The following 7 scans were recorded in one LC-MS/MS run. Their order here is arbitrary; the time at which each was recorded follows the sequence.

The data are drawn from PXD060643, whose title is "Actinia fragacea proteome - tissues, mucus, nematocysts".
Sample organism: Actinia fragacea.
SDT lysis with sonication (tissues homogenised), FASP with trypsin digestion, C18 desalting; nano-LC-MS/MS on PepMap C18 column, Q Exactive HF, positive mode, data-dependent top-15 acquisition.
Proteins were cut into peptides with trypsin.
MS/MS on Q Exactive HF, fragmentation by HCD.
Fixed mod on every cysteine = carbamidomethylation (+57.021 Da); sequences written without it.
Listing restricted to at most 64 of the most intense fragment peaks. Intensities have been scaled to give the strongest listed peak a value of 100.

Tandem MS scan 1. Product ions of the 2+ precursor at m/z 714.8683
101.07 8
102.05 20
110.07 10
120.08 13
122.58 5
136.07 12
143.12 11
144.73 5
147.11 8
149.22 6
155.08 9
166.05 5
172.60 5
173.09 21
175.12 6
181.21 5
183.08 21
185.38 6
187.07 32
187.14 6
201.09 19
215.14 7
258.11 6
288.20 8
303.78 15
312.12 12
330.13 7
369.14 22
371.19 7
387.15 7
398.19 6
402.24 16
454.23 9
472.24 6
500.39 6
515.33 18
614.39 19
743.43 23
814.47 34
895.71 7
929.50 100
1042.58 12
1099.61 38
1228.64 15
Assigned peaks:
| m/z | ion |
|---|---|
| 102.05 | a_1 |
| 173.09 | a_2 |
| 175.12 | y_1 |
| 183.08 | b_2-H2O |
| 187.07 | internal-EG |
| 201.09 | b_2 |
| 258.11 | internal-AEG |
| 288.20 | y_2 |
| 312.12 | b_3-H2O |
| 330.13 | b_3 |
| 369.14 | b_4-H2O |
| 371.19 | internal-AEGI |
| 387.15 | b_4 |
| 402.24 | y_3 |
| 515.33 | y_4 |
| 614.39 | y_5 |
| 743.43 | y_6 |
| 814.47 | y_7 |
| 929.50 | y_8 |
| 1042.58 | y_9 |
| 1099.61 | y_10 |
| 1228.64 | y_11 |
Candidate peptides:
#1 EAEGIDAEVINLR	high
Eluted at 51.7 min

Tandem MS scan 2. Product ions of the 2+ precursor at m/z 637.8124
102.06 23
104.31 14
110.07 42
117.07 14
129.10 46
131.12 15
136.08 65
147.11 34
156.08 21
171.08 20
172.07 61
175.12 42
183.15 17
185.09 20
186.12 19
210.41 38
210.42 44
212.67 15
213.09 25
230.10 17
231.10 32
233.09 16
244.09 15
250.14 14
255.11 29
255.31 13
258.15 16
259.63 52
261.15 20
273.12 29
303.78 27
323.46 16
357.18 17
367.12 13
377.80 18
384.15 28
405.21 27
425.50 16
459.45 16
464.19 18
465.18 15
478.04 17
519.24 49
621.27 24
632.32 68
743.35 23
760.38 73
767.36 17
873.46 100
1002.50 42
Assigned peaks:
| m/z | ion |
|---|---|
| 102.06 | imm E |
| 129.10 | y_1-H2O |
| 147.11 | y_1 |
| 172.07 | b_2 |
| 255.11 | b_3-H2O |
| 258.15 | y_2-H2O |
| 273.12 | b_3 |
| 357.18 | internal-QLD |
| 384.15 | b_4-H2O |
| 519.24 | y_4 |
| 632.32 | y_5 |
| 743.35 | y_6-NH3 |
| 760.38 | y_6 |
| 873.46 | y_7 |
| 1002.50 | y_8 |
Candidate peptides:
#1 GNTELQLDQEK	high
Eluted at 23.8 min

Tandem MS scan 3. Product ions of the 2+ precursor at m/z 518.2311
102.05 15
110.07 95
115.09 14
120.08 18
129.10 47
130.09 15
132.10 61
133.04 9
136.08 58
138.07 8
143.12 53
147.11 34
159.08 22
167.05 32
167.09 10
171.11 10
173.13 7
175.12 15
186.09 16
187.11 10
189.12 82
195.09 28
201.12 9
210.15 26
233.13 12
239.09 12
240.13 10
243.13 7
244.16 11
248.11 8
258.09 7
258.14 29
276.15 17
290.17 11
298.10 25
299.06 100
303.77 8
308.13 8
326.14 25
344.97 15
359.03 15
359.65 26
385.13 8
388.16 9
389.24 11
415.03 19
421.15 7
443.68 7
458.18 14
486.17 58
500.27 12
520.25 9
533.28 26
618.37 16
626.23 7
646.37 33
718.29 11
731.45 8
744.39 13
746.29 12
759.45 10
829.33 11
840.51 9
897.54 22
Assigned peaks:
| m/z | ion |
|---|---|
| 110.07 | imm H |
| 132.10 | y_1 |
| 133.04 | imm C(cam) |
| 136.08 | imm Y |
| 171.11 | y_2-H2O |
| 189.12 | y_2 |
| 290.17 | y_3 |
| 308.13 | b_3-H2O |
| 326.14 | b_3 |
| 385.13 | internal-SHC |
| 421.15 | internal-CPY |
| 443.68 | b_8-H2O++ |
| 458.18 | a_4 |
| 486.17 | b_4 |
| 718.29 | a_6 |
| 746.29 | b_6 |
| 829.33 | b_7-H2O |
Candidate peptides:
#1 TSHCPYTGL	high
Eluted at 24.2 min

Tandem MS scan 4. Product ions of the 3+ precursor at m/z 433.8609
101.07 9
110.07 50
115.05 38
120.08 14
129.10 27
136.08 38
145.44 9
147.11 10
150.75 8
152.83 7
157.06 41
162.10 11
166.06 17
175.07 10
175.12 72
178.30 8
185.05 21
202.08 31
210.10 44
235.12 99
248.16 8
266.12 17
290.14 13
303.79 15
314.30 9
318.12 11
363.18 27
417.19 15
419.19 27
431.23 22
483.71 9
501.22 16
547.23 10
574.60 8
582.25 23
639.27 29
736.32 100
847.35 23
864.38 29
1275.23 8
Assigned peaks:
| m/z | ion |
|---|---|
| 101.07 | imm Q |
| 110.07 | imm H |
| 136.08 | imm Y |
| 175.12 | y_1 |
| 185.05 | b_2-NH3 |
| 202.08 | b_2 |
| 210.10 | y_3++ |
| 235.12 | internal-PH |
| 266.12 | internal-HQ |
| 290.14 | y_2 |
| 363.18 | internal-PHQ |
| 419.19 | y_3 |
| 501.22 | y_8++ |
| 547.23 | b_5-NH3 |
| 582.25 | y_4 |
| 639.27 | y_5 |
| 736.32 | y_6 |
| 847.35 | y_7-NH3 |
| 864.38 | y_7 |
Candidate peptides:
#1 SNPHQPGYEDR	high
Eluted at 8.6 min

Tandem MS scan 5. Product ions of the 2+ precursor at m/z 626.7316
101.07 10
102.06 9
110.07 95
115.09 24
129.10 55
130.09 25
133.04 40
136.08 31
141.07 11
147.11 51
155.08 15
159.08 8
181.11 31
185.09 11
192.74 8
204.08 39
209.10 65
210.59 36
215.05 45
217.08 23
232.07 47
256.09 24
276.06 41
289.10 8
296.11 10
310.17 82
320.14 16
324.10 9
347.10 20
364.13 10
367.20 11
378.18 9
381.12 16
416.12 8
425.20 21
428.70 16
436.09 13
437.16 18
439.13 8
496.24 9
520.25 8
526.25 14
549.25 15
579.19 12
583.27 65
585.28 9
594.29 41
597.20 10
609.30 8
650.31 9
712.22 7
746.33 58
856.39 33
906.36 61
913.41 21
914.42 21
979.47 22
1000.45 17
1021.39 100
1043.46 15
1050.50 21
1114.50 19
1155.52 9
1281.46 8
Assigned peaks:
| m/z | ion |
|---|---|
| 129.10 | y_1-H2O |
| 130.09 | y_1-NH3 |
| 133.04 | imm C(cam) |
| 136.08 | imm Y |
| 147.11 | y_1 |
| 204.08 | a_2 |
| 232.07 | b_2 |
| 310.17 | y_2 |
| 347.10 | b_3 |
| 381.12 | internal-CYG |
| 425.20 | y_3 |
| 436.09 | internal-CDC |
| 437.16 | internal-YGTD |
| 439.13 | internal-DCY |
| 526.25 | y_4 |
| 583.27 | y_5 |
| 746.33 | y_6 |
| 906.36 | y_7 |
| 1021.39 | y_8 |
Candidate peptides:
#1 ACDCYGTDYK	high
Eluted at 17.6 min

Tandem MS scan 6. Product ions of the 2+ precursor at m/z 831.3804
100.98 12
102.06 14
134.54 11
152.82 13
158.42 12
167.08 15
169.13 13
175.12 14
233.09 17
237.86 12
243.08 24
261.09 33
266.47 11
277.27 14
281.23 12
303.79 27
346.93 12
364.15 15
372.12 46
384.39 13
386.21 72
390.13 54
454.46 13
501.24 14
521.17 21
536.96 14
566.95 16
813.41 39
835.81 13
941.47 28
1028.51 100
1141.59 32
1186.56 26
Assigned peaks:
| m/z | ion |
|---|---|
| 102.06 | a_1 |
| 175.12 | y_1 |
| 233.09 | a_2 |
| 243.08 | b_2-H2O |
| 261.09 | b_2 |
| 372.12 | b_3-H2O |
| 386.21 | y_3 |
| 390.13 | b_3 |
| 501.24 | y_4 |
| 521.17 | b_4 |
| 813.41 | y_7 |
| 941.47 | y_8 |
| 1028.51 | y_9 |
| 1141.59 | y_10 |
Candidate peptides:
#1 EMEMISQALQN[+0.9840]PNR	high
Eluted at 50.7 min

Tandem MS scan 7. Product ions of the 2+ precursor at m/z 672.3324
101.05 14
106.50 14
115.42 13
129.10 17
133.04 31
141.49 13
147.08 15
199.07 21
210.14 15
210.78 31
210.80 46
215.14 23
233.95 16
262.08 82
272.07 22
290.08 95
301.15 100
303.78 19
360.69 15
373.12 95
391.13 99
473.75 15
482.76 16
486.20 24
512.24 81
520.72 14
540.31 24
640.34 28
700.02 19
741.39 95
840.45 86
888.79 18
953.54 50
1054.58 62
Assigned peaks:
| m/z | ion |
|---|---|
| 133.04 | a_1 |
| 147.08 | y_1 |
| 215.14 | internal-TI |
| 262.08 | a_2 |
| 272.07 | b_2-H2O |
| 290.08 | b_2 |
| 301.15 | y_3 |
| 373.12 | b_3-H2O |
| 391.13 | b_3 |
| 486.20 | b_4-H2O |
| 512.24 | y_5 |
| 640.34 | y_6 |
| 741.39 | y_7 |
| 840.45 | y_8 |
| 953.54 | y_9 |
| 1054.58 | y_10 |
Candidate peptides:
#1 CETIVTKPNPGQ	high
Eluted at 21.1 min